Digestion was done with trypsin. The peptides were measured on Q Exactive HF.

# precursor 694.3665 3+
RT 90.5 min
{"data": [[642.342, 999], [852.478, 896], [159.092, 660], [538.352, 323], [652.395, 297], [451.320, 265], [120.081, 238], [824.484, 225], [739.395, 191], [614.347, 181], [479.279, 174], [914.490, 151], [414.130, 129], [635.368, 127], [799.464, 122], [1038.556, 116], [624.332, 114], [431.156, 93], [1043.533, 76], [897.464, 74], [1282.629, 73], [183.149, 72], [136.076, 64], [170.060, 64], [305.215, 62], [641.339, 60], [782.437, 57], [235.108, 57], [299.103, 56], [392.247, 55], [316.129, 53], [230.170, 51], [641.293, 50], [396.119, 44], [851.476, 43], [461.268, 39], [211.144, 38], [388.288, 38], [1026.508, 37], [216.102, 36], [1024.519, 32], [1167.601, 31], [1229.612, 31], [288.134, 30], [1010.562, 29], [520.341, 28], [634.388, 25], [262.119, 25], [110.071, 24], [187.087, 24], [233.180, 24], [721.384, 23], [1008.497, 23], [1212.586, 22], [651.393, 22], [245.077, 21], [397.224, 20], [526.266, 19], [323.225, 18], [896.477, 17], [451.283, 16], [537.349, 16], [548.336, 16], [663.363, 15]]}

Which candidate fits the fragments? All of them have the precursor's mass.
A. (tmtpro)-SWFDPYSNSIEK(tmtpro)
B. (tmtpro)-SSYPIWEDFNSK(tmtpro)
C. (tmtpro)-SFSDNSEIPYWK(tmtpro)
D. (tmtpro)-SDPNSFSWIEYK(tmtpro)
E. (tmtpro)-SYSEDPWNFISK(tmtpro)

The peptide is (tmtpro)-SSYPIWEDFNSK(tmtpro) (B).

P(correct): 0.99
Peak annotations: 120.081 [F immonium], 136.076 [Y immonium], 159.092 [W immonium], 183.149 [internal PI-CO], 211.144 [internal PI], 245.077 [internal ED], 262.119 [internal FN], 288.134 [internal WE-CO], 305.215 [whole tag], 316.129 [internal WE], 392.247 [b1], 397.224 [internal PIW], 431.156 [internal WED], 451.283 [a2], 451.320 [y1], 461.268 [b2-H2O], 479.279 [b2], 520.341 [y2-H2O], 526.266 [internal PIWE], 538.352 [y2], 614.347 [a3], 624.332 [b3-H2O], 634.388 [y3-H2O], 635.368 [y3-NH3], 641.293 [internal PIWED], 642.342 [b3], 652.395 [y3], 721.384 [b4-H2O], 739.395 [b4], 782.437 [y4-NH3], 799.464 [y4], 824.484 [a5], 852.478 [b5], 896.477 [y5-H2O], 897.464 [y5-NH3], 914.490 [y5], 1010.562 [a6], 1026.508 [y6-NH3], 1038.556 [b6], 1043.533 [y6], 1167.601 [b7], 1212.586 [y7-NH3], 1229.612 [y7], 1282.629 [b8]